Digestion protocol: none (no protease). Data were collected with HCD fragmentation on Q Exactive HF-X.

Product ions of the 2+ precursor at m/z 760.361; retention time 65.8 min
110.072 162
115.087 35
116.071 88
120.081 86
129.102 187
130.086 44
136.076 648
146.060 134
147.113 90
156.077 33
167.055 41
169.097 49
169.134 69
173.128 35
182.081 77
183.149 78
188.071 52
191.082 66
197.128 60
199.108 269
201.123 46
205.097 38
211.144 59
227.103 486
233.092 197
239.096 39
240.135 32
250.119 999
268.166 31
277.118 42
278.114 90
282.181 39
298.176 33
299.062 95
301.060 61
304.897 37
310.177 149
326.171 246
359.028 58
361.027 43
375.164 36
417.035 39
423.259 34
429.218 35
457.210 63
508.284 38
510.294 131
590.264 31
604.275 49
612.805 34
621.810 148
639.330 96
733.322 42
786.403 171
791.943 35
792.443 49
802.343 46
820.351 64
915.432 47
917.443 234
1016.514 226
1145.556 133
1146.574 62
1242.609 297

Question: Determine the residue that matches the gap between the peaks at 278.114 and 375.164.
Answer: The residue matching the gap of 97.050 is proline (P), residue mass 97.053.

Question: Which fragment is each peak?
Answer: F immonium 120.081 | y1-18 129.102 | y1-17 130.086 | Y immonium 136.076 | y1 147.113 | int SI-28 173.128 | int PE-28 199.108 | int SI 201.123 | int PE 227.103 | a2 250.119 | int FE 277.118 | b2 278.114 | y2 310.177 | int PEV 326.171 | b3 375.164 | y3 423.259 | int PEVM 457.210 | y4 510.294 | y10-18^2 612.805 | y10^2 621.810 | y5 639.330 | int PEVMFE 733.322 | y6 786.403 | y7 917.443 | y8 1016.514 | y9 1145.556 | y10 1242.609

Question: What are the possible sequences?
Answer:
1. NYPEVMFESIYK | 0.99

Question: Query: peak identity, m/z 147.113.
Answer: The ion at m/z 147.113 is y1, corresponding to the last residue (K), charge 1+.

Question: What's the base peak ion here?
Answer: What appears at m/z 250.119 is a2, namely the first 2 residues (NY), charge 1+, minus CO.